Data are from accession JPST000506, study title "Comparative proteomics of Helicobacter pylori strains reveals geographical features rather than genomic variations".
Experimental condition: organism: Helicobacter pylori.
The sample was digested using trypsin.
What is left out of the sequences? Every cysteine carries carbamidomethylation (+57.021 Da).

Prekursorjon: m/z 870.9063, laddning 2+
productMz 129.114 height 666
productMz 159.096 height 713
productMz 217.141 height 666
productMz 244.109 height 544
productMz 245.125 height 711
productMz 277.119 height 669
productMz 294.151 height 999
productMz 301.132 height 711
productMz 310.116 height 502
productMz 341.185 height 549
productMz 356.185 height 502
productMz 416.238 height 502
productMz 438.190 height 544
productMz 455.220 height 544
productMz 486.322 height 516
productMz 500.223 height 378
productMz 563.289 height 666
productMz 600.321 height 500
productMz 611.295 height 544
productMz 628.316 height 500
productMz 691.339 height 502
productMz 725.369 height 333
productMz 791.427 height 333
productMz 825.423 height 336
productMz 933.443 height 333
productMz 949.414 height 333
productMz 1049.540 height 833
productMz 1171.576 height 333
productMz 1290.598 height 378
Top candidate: KGNEAQPFLEGFEM(+15.99)K (90%)
Modified residues: oxidation on M14
Calculated monoisotopic mass: 1739.8189 Da
Precursor mass error: -12.0 ppm
Observed mass: 1739.798 Da
Stretches of unproven order: K1-Q6, F8-G11, F12-E13, M14-K15
Assignments: 277.119 (y(2)-NH3), 294.151 (y(2)), 500.223 (y(8)-NH3 2+), 563.289 (y(5)-CH4SO), 611.295 (b(6)-NH3), 628.316 (b(6)), 691.339 (int. PFLEGF), 725.369 (b(7)), 1049.540 (y(9)-CH4SO), 1171.576 (b(11))